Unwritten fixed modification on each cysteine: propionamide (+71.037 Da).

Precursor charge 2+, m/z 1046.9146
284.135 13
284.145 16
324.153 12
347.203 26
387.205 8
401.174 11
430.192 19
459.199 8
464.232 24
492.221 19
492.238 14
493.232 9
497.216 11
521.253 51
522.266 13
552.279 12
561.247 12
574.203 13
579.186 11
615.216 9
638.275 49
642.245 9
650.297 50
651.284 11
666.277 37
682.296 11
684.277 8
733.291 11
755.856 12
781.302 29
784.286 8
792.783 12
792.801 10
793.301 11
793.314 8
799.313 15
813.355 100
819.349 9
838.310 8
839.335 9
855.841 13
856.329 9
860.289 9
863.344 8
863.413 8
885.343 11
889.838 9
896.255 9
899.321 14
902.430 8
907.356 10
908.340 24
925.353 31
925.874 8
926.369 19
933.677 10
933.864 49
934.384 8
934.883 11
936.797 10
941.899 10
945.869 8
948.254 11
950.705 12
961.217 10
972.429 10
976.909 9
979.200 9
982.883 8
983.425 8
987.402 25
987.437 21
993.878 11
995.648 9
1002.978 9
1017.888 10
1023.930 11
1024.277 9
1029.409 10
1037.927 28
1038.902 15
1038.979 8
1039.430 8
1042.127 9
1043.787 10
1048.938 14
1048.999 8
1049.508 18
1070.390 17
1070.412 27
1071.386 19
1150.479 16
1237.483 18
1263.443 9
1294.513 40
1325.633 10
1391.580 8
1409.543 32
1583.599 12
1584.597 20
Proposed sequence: EPPWCDGSYCYECTAR - 99%
Calculated monoisotopic mass: 2091.8125 Da | Bonds covered: 12 of 15 | Species: Homo sapiens | Measured neutral mass: 2091.815 Da | Order not shown by the fragments: E1-P2, T14-R16
Ion assignments:
  324.153 b3
  347.203 y3
  492.221 b4-H2O
  521.253 y4
  650.297 y5
  666.277 b5-H2O
  684.277 b5
  781.302 b6-H2O
  799.313 b6
  813.355 y6
  838.310 b7-H2O
  856.329 b7
  885.343 y13 2+
  925.353 b8-H2O
  933.864 y14 2+
  987.402 y7
  1037.927 parent-H2O 2+
  1150.479 y8
  1237.483 y9
  1294.513 y10
  1409.543 y11
  1583.599 y12
  1584.597 y12 isotope

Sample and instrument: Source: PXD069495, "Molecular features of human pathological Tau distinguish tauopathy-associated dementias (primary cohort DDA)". Taxonomy: Homo sapiens. Recorded for this sample: material: cerebral cortex; clinical group: Alzheimer disease; extract: sarkosyl-insoluble fraction. Peptides were produced with trypsin as the protease. MS instrument: timsTOF Pro.